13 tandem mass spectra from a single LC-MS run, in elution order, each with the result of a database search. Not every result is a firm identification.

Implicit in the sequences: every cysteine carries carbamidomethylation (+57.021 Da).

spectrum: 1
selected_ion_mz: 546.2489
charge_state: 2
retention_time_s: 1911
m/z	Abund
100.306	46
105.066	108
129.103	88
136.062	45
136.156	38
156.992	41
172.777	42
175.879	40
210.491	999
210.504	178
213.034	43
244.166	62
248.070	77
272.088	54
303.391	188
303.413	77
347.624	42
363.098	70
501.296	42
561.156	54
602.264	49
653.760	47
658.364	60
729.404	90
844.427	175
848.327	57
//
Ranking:
1. SCDAGNRSPK - 0.90
What each peak is: {"129.103": "y1-H2O+", "244.166": "y2+", "248.070": "b2+", "363.098": "b3+", "658.364": "y6+", "729.404": "y7+", "844.427": "y8+", "848.327": "b8+"}

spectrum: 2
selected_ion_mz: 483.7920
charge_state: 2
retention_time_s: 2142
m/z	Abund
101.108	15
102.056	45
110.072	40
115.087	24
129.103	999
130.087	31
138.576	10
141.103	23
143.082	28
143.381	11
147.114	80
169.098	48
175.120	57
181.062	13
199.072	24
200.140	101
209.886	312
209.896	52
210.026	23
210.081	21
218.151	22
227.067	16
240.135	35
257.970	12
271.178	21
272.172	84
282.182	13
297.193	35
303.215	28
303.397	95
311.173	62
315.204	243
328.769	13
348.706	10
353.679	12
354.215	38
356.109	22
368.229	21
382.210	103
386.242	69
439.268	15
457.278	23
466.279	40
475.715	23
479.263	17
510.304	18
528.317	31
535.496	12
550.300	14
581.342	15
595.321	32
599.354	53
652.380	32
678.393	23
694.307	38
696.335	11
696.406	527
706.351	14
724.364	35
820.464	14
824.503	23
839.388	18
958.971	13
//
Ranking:
1. KVSVSYKR - 0.45
What each peak is: {"101.108": "a1+", "175.120": "y1+", "297.193": "b3-H2O+", "303.215": "y2+", "315.204": "b3+", "466.279": "y3+", "652.380": "y5+", "820.464": "y7-H2O+"}

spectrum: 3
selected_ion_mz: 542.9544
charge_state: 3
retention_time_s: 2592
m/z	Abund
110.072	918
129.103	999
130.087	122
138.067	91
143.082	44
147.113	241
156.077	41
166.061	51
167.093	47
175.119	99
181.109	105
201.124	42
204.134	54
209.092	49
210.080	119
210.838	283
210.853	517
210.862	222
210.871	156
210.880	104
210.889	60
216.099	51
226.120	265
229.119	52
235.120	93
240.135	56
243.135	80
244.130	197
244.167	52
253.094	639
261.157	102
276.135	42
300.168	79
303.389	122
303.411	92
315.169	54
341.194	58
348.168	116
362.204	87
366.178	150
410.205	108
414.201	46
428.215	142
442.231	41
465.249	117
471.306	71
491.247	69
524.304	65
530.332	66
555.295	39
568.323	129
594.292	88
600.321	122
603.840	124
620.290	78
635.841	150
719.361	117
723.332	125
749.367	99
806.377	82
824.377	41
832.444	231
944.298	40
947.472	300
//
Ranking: none found

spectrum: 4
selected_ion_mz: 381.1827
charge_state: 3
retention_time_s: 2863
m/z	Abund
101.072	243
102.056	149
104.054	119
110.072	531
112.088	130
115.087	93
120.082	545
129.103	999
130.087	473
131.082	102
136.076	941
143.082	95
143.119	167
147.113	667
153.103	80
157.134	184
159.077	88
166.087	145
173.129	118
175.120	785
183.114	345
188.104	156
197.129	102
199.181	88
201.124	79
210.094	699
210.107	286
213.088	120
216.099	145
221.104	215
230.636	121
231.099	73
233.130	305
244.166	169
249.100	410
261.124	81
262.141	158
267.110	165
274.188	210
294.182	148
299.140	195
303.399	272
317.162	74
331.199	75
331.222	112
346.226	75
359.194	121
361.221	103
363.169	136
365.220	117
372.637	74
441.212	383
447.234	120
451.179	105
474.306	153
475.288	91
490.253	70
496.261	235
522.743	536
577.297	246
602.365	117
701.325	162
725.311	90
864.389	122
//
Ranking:
1. PYYEEERR - 0.85
What each peak is: {"102.056": "imm E", "112.088": "imm R-NH3", "136.076": "imm Y", "175.120": "y1+", "230.636": "y3++", "233.130": "a2+", "261.124": "b2+", "331.222": "y2+", "441.212": "y6++", "522.743": "y7++", "701.325": "y5-NH3+", "864.389": "y6-NH3+"}

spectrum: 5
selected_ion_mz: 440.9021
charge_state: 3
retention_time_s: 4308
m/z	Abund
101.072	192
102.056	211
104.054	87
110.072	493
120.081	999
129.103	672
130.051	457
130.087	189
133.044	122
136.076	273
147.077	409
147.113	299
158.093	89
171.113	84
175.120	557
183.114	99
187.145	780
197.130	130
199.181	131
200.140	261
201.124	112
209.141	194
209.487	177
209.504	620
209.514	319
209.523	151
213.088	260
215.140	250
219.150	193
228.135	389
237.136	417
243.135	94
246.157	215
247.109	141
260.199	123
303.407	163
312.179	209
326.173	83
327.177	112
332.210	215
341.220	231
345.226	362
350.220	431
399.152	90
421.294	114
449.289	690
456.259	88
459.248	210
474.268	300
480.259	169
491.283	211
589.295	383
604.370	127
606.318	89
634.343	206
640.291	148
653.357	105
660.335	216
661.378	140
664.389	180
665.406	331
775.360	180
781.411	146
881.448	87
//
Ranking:
1. HVIVPDADEVAR - 0.99
What each peak is: {"102.056": "imm E", "110.072": "imm H", "158.093": "y1-NH3+", "175.120": "y1+", "209.141": "a2+", "237.136": "b2+", "246.157": "y2+", "332.210": "b3-H2O+", "345.226": "y3+", "350.220": "b3+", "399.152": "internal PDAD", "421.294": "a4+", "449.289": "b4+", "456.259": "y4-H2O+", "474.268": "y4+", "589.295": "y5+", "660.335": "y6+", "775.360": "y7+"}

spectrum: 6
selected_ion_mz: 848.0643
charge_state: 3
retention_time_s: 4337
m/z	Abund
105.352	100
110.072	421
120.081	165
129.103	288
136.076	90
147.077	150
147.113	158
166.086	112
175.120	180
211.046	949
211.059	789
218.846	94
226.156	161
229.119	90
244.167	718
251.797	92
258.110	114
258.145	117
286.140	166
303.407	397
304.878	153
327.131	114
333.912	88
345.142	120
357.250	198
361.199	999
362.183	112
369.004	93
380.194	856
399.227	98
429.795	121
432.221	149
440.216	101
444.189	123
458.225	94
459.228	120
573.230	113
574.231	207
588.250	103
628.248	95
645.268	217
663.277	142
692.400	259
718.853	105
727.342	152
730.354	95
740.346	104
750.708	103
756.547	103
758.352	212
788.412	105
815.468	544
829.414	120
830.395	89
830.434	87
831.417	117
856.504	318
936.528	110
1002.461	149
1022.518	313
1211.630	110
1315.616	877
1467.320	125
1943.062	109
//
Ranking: unassigned

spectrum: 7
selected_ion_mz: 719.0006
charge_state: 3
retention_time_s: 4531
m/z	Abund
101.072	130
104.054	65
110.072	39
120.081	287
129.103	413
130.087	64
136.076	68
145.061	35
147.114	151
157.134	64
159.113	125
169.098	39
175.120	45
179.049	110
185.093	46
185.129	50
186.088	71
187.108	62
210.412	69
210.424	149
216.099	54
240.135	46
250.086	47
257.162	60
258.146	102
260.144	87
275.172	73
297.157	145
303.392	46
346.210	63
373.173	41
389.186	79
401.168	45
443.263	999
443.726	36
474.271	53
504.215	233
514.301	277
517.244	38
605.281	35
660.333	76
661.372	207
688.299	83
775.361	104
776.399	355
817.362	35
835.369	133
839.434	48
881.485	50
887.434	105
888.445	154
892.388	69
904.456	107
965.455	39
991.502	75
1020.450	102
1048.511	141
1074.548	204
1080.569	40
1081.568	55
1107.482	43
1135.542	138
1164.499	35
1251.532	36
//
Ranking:
1. MKEDPSFGQSGSQDFAPAQK - 0.99
What each peak is: {"101.072": "imm Q", "104.054": "imm M", "120.081": "imm F", "129.103": "y1-H2O+", "130.087": "y1-NH3+", "145.061": "internal SG", "147.114": "y1+", "169.098": "internal AP", "185.093": "internal PS", "186.088": "internal GQ", "216.099": "internal QS", "240.135": "internal APA", "257.162": "y2-H2O+", "258.146": "y2-NH3+", "260.144": "b2+", "275.172": "y2+", "297.157": "internal PAQ", "346.210": "y3+", "373.173": "internal KED", "389.186": "b3+", "443.263": "y4+", "443.726": "y8-H2O++", "504.215": "b4+", "514.301": "y5+", "517.244": "internal PSFGQ", "661.372": "y6+", "688.299": "b6+", "776.399": "y7+", "817.362": "b7-H2O+", "835.369": "b7+", "887.434": "y8-NH3+", "892.388": "b8+", "904.456": "y8+", "1020.450": "b9+", "1048.511": "y10+", "1107.482": "b10+", "1135.542": "y11+", "1164.499": "b11+", "1251.532": "b12+"}

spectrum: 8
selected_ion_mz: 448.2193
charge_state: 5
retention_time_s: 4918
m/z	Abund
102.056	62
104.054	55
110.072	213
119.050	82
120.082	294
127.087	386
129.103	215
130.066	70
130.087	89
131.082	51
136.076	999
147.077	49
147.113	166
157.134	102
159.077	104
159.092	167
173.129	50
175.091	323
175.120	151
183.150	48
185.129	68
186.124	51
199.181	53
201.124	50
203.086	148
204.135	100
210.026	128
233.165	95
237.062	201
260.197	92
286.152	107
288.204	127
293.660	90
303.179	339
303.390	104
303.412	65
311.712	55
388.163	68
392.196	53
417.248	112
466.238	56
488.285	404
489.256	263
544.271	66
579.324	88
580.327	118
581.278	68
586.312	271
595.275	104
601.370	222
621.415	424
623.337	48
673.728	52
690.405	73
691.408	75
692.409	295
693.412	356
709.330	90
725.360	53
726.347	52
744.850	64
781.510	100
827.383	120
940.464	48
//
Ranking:
1. YSHVEEAHVHVEAYPWQR - 0.90
What each peak is: {"102.056": "imm E", "110.072": "imm H", "136.076": "imm Y", "159.092": "imm W", "175.120": "y1+", "286.152": "y2-NH3+", "293.660": "y4++", "303.179": "y2+", "388.163": "b3+", "489.256": "y3+", "586.312": "y4+", "595.275": "b10++", "709.330": "b12++", "744.850": "b13++"}

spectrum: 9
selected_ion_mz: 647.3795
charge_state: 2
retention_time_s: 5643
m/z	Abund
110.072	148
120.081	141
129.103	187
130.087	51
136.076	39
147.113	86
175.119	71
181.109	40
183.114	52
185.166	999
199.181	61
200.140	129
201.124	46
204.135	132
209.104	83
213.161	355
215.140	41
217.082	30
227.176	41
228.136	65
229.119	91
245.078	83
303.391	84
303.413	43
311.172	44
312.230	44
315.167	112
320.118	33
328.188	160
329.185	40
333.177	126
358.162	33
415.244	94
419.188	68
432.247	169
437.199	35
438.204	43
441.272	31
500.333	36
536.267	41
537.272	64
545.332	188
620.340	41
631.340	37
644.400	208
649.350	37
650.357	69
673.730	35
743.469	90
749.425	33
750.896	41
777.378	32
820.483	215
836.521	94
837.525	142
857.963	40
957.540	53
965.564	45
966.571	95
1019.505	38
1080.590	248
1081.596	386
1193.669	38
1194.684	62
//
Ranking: no confident match

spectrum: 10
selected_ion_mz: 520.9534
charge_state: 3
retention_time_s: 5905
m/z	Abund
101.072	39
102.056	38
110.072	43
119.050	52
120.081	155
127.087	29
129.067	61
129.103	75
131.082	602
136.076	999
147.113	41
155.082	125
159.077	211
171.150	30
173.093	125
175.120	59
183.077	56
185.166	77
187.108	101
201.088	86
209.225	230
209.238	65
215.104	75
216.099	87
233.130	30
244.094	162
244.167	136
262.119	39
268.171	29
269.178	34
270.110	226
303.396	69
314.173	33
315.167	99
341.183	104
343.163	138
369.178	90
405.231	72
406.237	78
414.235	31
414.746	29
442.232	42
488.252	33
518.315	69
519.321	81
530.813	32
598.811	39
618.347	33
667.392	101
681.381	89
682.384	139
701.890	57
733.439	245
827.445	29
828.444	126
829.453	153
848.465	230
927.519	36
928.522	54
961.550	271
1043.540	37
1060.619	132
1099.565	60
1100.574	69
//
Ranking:
1. SAGADVVLDGYRIPK - 0.99
What each peak is: {"101.072": "internal AG-CO", "129.067": "internal AG", "129.103": "y1-H2O+", "131.082": "a2+", "136.076": "imm Y", "147.113": "y1+", "159.077": "b2+", "187.108": "internal DV-CO", "215.104": "internal DV", "216.099": "b3+", "244.094": "internal GAD", "244.167": "y2+", "314.173": "internal DVV", "343.163": "internal GADV", "530.813": "y9++", "701.890": "y13++", "733.439": "y6+", "848.465": "y7+", "961.550": "y8+", "1060.619": "y9+"}

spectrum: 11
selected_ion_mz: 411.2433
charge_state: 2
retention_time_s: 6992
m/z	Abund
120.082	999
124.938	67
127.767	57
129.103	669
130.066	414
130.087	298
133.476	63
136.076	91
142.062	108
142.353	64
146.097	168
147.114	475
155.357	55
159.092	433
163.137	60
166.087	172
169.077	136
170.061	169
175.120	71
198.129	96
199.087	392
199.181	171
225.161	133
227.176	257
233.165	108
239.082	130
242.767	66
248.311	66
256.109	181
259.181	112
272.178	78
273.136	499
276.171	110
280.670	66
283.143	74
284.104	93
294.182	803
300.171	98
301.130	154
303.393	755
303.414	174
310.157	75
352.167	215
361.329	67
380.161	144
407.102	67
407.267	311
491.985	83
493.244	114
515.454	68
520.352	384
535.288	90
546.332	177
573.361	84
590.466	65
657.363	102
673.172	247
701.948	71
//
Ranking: unassigned

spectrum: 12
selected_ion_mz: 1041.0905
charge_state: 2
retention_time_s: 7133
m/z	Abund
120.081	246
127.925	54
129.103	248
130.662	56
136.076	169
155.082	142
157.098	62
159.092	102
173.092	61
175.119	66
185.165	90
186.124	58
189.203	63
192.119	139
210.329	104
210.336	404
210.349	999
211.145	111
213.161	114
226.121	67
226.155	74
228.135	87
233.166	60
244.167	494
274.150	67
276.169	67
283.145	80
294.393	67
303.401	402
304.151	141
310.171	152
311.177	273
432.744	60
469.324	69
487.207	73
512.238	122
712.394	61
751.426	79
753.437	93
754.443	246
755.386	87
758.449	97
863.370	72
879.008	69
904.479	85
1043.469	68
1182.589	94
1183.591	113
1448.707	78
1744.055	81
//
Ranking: unassigned

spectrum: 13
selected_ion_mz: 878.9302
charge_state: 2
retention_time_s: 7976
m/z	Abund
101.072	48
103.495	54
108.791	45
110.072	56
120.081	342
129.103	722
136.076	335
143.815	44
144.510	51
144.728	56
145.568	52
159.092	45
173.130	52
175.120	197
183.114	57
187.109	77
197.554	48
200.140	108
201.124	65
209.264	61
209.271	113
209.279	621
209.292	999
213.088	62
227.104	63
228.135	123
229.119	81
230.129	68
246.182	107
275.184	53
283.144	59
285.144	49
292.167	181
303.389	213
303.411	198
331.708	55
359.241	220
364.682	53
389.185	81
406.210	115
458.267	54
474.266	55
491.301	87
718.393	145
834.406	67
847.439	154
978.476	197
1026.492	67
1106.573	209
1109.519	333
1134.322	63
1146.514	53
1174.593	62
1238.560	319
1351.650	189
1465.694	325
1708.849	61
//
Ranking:
1. YKNLEMMEMIDALR - 0.99
What each peak is: {"136.076": "imm Y", "175.120": "y1+", "292.167": "b2+", "359.241": "y3+", "389.185": "b3-NH3+", "406.210": "b3+", "474.266": "y4+", "718.393": "y6+", "847.439": "y7+", "978.476": "y8+", "1109.519": "y9+", "1238.560": "y10+", "1351.650": "y11+", "1465.694": "y12+"}

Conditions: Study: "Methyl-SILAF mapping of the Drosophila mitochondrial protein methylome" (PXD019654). Organism(s): Drosophila melanogaster. Digestion enzyme: trypsin. Tandem mass spectra were obtained by HCD.